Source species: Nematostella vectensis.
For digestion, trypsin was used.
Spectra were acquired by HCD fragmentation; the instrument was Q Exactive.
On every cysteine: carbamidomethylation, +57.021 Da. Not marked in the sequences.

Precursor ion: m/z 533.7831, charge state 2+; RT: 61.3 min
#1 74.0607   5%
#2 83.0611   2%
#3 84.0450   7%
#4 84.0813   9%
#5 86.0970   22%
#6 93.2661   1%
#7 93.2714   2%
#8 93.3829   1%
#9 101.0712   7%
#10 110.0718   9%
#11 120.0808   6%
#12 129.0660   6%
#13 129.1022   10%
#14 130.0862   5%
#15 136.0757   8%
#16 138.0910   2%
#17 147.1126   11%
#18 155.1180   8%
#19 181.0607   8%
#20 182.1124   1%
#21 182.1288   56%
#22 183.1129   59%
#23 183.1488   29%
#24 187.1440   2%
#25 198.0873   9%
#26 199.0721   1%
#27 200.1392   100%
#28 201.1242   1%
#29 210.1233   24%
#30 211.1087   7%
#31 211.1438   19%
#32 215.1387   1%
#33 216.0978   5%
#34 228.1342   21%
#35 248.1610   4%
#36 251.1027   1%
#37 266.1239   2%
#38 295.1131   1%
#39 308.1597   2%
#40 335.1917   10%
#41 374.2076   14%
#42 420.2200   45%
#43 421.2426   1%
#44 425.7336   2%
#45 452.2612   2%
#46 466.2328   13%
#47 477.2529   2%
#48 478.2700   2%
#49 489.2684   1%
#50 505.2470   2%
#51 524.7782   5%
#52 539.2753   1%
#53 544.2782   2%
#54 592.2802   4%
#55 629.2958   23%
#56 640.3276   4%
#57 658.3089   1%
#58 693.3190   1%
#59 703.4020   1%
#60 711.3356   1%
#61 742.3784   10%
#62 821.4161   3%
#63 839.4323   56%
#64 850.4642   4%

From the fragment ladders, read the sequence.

For precursor m/z 533.7831 and charge 2+: neutral mass 1065.552 Da.

Series: y; read from: C-terminus; start: water plus a proton (19.018):
y1 147.1126: +128.0948 = K
y2 248.1610: +101.0484 = T
y3 335.1917: +87.0307 = S
y4 466.2328: +131.0411 = M
y5 629.2958: +163.0630 = Y
y6 742.3784: +113.0826 = L/I
y7 839.4323: +97.0539 = P
From the last y ion to the whole peptide (MH+): 227.13 = perhaps A + R, or L/I + N, or Q + V (order unknown)

Together the steps give [gap 227.13]PLYMSTK, with each open stretch written as its mass. L stands for leucine or isoleucine, which have the same mass.

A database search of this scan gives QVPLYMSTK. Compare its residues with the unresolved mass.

QV accounts for the 227.13 gap (calc. 227.127).
The peptide's calculated mass is 1065.553 Da.

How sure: 0.99
Peak assignments: [(74.0607, "immonium T"), (84.0450, "immonium Q-NH3"), (84.0813, "immonium K-NH3"), (86.0970, "immonium L/I"), (101.0712, "a1"), (129.1022, "y1-H2O"), (130.0862, "y1-NH3"), (136.0757, "immonium Y"), (147.1126, "y1"), (183.1488, "PL-CO internal"), (200.1392, "a2"), (210.1233, "b2-H2O"), (211.1087, "b2-NH3"), (211.1438, "PL internal"), (228.1342, "b2"), (248.1610, "y2"), (295.1131, "YM internal"), (308.1597, "b3-NH3"), (335.1917, "y3"), (374.2076, "PLY internal"), (420.2200, "y7^2"), (421.2426, "b4-NH3"), (466.2328, "y4"), (505.2470, "PLYM internal"), (524.7782, "parent-H2O^2"), (592.2802, "PLYMS internal"), (629.2958, "y5"), (742.3784, "y6"), (821.4161, "y7-H2O"), (839.4323, "y7")]